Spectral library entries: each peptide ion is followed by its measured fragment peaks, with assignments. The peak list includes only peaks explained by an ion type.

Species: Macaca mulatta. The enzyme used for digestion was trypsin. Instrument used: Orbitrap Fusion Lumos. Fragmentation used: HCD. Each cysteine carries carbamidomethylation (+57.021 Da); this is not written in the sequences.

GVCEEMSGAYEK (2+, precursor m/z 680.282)
129.102 : 100 (a2+)
130.086 : 14 (y1-NH3+)
133.043 : 63 (imm. C(cam))
136.075 : 9 (imm. Y)
147.112 : 29 (y1+)
157.097 : 17 (b2+)
258.145 : 13 (y2-H2O+)
262.086 : 30 (internal CE-CO)
276.156 : 15 (y2+)
290.081 : 46 (internal CE)
317.128 : 27 (b3+)
419.124 : 37 (internal CEE)
439.220 : 28 (y3+)
510.255 : 11 (y4+)
567.278 : 39 (y5+)
593.232 : 20 (y10-H2O++)
602.239 : 19 (y10++)
654.311 : 68 (y6+)
785.351 : 69 (y7+)
896.388 : 14 (y8-H2O+)
914.393 : 88 (y8+)
1025.430 : 17 (y9-H2O+)
1043.436 : 72 (y9+)
1203.465 : 61 (y10+)
Estimated confidence: 99%

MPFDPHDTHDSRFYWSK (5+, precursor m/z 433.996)
159.092 : 25 (imm. W)
207.124 : 11 (internal PH-CO)
217.134 : 29 (internal PF-CO)
234.145 : 24 (y2+)
235.118 : 33 (internal PH)
245.128 : 13 (internal PF)
253.093 : 21 (internal HD)
350.146 : 16 (internal YW)
354.141 : 9 (internal HDT)
360.155 : 100 (b9+++)
442.877 : 13 (y10+++)
487.248 : 64 (y7++)
491.195 : 30 (b4+)
526.907 : 45 (y12+++)
544.760 : 13 (y8++)
554.268 : 9 (internal SRFY)
559.257 : 40 (y13+++)
613.290 : 10 (y9++)
663.810 : 10 (y10++)
664.310 : 10 (y10++ isotope)
703.277 : 18 (internal PHDTHD)
721.326 : 21 (y11++)
789.852 : 13 (y12++)
790.353 : 14 (y12++ isotope)
Estimated confidence: 99%

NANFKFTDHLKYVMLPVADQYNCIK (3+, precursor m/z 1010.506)
158.092 : 7 (a2+)
186.087 : 13 (b2+)
300.130 : 12 (b3+)
383.192 : 5 (internal PVAD)
420.227 : 5 (y3+)
447.200 : 8 (b4+)
534.271 : 8 (y4+)
538.251 : 6 (b9++)
604.295 : 8 (y10++)
658.844 : 6 (b11++)
697.334 : 7 (y5+)
722.364 : 5 (b6+)
731.368 : 8 (b12-H2O++)
740.377 : 11 (b12++)
789.910 : 11 (b13++)
825.396 : 12 (y6+)
855.432 : 12 (b14++)
903.448 : 4 (b15-NH3++)
911.972 : 19 (b15++)
938.442 : 9 (b8+)
940.424 : 9 (y7+)
1075.497 : 10 (b9+)
1110.527 : 8 (y9+)
1188.581 : 14 (b10+)
1190.562 : 10 (y10-NH3+)
1207.579 : 100 (y10+)
1248.639 : 5 (b21++)
1320.663 : 14 (y11+)
1451.705 : 17 (y12+)
1550.775 : 8 (y13+)
1713.840 : 5 (y14+)
Estimated confidence: 99%

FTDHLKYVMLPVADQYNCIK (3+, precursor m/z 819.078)
169.134 : 37 (internal PV-CO)
197.129 : 17 (internal PV)
235.144 : 7 (internal YV-CO)
263.140 : 8 (internal YV)
383.192 : 12 (internal PVAD)
420.227 : 8 (y3+)
501.211 : 15 (b4+)
534.272 : 15 (y4+)
568.286 : 9 (b9++)
586.302 : 9 (a5+)
604.296 : 37 (y10++)
614.296 : 20 (b5+)
697.336 : 18 (y5+)
742.396 : 9 (b6+)
808.373 : 14 (y6-NH3+)
825.393 : 21 (y6+)
887.441 : 7 (b7-H2O+)
905.455 : 11 (b7+)
940.423 : 35 (y7+)
1004.519 : 21 (b8+)
1011.457 : 79 (y8+)
1110.526 : 27 (y9+)
1135.566 : 21 (b9+)
1207.579 : 100 (y10+)
1248.646 : 53 (b10+)
1320.666 : 9 (y11+)
Estimated confidence: 99%